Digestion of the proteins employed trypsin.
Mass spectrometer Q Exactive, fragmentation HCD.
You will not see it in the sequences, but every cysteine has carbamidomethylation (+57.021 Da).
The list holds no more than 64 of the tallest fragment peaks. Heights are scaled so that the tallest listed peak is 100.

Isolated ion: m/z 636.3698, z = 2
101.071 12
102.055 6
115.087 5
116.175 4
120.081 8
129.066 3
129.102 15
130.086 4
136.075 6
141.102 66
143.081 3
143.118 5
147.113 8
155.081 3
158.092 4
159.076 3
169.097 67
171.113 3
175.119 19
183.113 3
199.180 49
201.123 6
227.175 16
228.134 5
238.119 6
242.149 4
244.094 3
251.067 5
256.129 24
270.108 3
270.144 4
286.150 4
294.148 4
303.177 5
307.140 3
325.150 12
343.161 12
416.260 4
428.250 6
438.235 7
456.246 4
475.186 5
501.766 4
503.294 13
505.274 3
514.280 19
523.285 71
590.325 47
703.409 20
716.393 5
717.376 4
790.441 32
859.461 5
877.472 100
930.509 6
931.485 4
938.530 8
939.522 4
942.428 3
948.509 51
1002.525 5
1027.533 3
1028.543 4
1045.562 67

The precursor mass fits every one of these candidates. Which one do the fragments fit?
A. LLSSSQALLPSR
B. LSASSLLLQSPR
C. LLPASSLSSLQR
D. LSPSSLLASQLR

LLPASSLSSLQR, listed as C.

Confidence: 0.99
Assignments: 101.071 = imm. Q; 141.102 = internal-PA-CO; 158.092 = y1-NH3; 159.076 = internal-AS; 169.097 = internal-PA; 175.119 = y1; 183.113 = internal-SL-H2O; 199.180 = a2; 201.123 = internal-SL; 227.175 = b2; 238.119 = internal-PAS-H2O; 242.149 = internal-LQ; 256.129 = internal-PAS; 286.150 = y2-NH3; 303.177 = y2; 343.161 = internal-PASS; 416.260 = y3; 456.246 = internal-PASSL; 503.294 = y4; 514.280 = y10-H2O²⁺; 523.285 = y10²⁺; 590.325 = y5; 703.409 = y6; 790.441 = y7; 859.461 = y8-H2O; 877.472 = y8; 931.485 = y9-NH3; 948.509 = y9; 1028.543 = y10-NH3; 1045.562 = y10